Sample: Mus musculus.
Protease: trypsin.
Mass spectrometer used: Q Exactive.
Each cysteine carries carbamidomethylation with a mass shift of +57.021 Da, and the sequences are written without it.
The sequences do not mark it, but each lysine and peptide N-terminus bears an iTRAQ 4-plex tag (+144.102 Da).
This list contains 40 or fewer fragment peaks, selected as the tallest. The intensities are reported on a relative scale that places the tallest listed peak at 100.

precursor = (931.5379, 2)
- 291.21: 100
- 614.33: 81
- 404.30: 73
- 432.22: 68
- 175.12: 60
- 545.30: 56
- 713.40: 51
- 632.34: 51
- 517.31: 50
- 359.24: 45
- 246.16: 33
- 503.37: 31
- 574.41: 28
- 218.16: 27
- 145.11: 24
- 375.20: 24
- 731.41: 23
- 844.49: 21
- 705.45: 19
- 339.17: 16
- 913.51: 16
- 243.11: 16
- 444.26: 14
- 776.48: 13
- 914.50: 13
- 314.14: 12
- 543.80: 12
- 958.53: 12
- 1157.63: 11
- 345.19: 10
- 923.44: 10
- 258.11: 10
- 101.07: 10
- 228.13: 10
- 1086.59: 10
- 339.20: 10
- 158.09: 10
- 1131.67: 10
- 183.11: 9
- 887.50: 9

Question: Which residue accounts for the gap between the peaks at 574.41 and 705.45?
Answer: Spacing 131.04 -> methionine (M), residue mass 131.04.

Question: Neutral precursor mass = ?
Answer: 1861.061 Da, calculated as (m/z − 1.00728) × 2.

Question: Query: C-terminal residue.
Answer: The residue is lysine (K).

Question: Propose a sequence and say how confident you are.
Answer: TEGLSVLNQAMAVIK [0.99]

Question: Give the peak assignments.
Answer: 101.07 is imm(Q); 145.11 is tag ion; 218.16 is a1; 228.13 is internal LN; 243.11 is internal NQ; 246.16 is b1; 291.21 is y1; 314.14 is internal NQA; 375.20 is b2; 404.30 is y2; 432.22 is b3; 444.26 is y7-NH3²⁺; 503.37 is y3; 517.31 is a4; 545.30 is b4; 574.41 is y4; 614.33 is b5-H2O; 632.34 is b5; 705.45 is y5; 713.40 is b6-H2O; 731.41 is b6; 776.48 is y6; 844.49 is b7; 958.53 is b8; 1086.59 is b9; 1131.67 is y9; 1157.63 is b10

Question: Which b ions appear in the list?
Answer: b1, b2, b3, b4, b5, b6, b7, b8, b9 and b10.

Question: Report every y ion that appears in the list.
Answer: y1, y2, y3, y4, y5, y6 and y9.

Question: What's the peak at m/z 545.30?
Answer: m/z 545.30 is b4: the first 4 residues (TEGL), charge 1+.

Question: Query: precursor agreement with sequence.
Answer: The theoretical m/z is 931.5366, which gives an error of +1.4 ppm.